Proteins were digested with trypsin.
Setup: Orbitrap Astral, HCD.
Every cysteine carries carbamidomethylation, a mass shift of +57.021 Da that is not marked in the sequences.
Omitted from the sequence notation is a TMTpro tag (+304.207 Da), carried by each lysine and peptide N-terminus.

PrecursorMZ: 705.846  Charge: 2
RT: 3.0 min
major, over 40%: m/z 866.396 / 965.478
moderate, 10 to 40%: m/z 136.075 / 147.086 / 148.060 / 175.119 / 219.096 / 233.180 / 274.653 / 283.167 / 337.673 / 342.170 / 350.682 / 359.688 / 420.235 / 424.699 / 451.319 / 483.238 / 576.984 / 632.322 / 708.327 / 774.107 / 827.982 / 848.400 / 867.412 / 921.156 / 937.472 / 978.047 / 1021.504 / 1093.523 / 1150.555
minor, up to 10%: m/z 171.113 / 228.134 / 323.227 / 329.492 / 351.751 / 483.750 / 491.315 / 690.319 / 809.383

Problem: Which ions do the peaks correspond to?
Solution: 148.060: y(1) +E, 219.096: y(2) +A, 708.327: b(3) +ENC, 866.396: b(5) +TG, 1093.523: b(7) +VQ, 690.319: b(3)-H2O

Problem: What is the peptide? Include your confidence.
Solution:
* ENCTGVQVAE - 0.99

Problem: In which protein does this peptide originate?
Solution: Sodium channel regulatory subunit beta-1 (SCN1B, Q07699), residues 209 to 218.

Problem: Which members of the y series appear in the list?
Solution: y1 and y2.